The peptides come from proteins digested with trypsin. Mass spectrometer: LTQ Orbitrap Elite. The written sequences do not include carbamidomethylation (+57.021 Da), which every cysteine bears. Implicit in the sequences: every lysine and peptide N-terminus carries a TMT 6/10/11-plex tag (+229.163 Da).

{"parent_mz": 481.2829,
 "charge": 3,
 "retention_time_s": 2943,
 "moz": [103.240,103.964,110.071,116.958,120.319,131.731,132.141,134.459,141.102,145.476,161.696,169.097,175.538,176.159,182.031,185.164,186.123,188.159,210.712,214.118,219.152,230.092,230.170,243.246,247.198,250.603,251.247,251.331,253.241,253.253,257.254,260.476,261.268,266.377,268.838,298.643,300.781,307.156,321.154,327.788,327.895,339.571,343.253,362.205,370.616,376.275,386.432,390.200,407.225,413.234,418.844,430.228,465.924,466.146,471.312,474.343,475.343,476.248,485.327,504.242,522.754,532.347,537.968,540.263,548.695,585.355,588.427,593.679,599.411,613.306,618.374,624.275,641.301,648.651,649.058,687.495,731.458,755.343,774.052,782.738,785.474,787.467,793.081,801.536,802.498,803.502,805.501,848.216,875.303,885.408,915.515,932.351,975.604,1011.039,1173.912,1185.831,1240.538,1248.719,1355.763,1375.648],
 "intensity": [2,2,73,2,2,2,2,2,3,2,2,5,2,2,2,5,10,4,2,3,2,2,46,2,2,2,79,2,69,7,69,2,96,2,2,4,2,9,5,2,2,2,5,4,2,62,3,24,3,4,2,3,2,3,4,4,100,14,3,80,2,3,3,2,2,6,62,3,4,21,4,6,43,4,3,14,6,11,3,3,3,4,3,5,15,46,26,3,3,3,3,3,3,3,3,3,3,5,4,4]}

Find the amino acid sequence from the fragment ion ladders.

Charge 3+ and m/z 481.2829 put the neutral mass of the precursor at 1440.827 Da.

y-ion ladder, read starting at the C-terminus, from H2O plus a proton (19.018):
y1 376.275: +357.257 = K(+229.16)
y2 475.343: +99.068 = V
y3 588.427: +113.084 = L/I
y4 687.495: +99.068 = V
y5 801.536: +114.041 = N
Mass difference, last y ion to MH+: 640.30 = a gap that this step does not resolve

The b series is read from the N-terminus and starts from a proton (1.007):
b1 390.200: +389.193 = C(+57.02) with the terminal +229.16
b2 504.242: +114.042 = N
b3 641.301: +137.059 = H
b4 755.343: +114.042 = N

The peptide that matches is CNHNVIVK, with a calculated mass of 1440.828 Da. The ladders do not distinguish L from I.

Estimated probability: 0.99
Annotation: imm. H at 110.07 | internal NV-CO at 186.12 | internal NV at 214.12 | cleaved tag at 230.17 | b3++ at 321.15 | a1+ at 362.21 | y1+ at 376.28 | b1+ at 390.20 | y2+ at 475.34 | a2+ at 476.25 | b2+ at 504.24 | y3+ at 588.43 | a3+ at 613.31 | b3-NH3+ at 624.28 | b3+ at 641.30 | y4+ at 687.50 | b4+ at 755.34 | y5+ at 801.54